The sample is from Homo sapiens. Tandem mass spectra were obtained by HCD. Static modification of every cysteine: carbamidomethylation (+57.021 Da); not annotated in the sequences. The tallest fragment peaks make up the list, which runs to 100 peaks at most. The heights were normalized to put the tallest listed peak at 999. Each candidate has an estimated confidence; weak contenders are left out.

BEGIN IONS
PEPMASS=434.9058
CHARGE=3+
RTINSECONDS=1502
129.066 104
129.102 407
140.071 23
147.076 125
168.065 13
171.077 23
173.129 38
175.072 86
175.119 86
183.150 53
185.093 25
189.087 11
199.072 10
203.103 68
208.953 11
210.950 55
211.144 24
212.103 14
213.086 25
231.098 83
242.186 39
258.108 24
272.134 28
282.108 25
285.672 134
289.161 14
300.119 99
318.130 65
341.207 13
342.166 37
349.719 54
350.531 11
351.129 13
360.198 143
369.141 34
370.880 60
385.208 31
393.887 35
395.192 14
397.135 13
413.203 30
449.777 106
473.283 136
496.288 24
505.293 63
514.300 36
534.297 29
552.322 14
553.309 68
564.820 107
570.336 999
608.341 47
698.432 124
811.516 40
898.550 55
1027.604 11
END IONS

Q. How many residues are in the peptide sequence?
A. Residues: 12.

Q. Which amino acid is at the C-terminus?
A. Arginine [R].

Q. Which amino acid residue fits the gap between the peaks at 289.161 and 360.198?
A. That is a gap of 71.037, so it matches alanine (A) (residue mass 71.037).

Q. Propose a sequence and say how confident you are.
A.
* SSTESLKPLANR (99%)

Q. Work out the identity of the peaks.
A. 175.12 [y1]; 289.16 [y2]; 360.20 [y3]; 473.28 [y4]; 570.34 [y5]; 285.67 [y5 2+]; 698.43 [y6]; 349.72 [y6 2+]; 811.52 [y7]; 898.55 [y8]; 449.78 [y8 2+]; 514.30 [y9 2+]; 564.82 [y10 2+]; 608.34 [y11 2+]; 175.07 [b2]; 272.13 [y2-NH3]; 553.31 [y5-NH3]; 341.21 [y6-NH3 2+]; 505.29 [y9-H2O 2+]; 258.11 [b3-H2O]; 147.08 [a2]; 171.08 [int(ST-H2O)]; 183.15 [int(PL-CO)]; 189.09 [int(ST)]; 203.10 [int(TE-CO)]; 211.14 [int(PL)]; 213.09 [int(TE-H2O)]; 231.10 [int(TE)]; 242.19 [int(LK)]; 300.12 [int(STE-H2O)]; 318.13 [int(STE)]

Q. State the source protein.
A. Pyrin and HIN domain-containing protein 1 (PYHIN1, Q6K0P9), residues 190 to 201.

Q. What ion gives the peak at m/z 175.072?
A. The peak at m/z 175.072 is assigned to b2, which represents the first 2 residues (SS), charge 1+.

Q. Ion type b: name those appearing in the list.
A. b2.

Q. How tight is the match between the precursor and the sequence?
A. Calc. m/z 434.9053, error +1.3 ppm.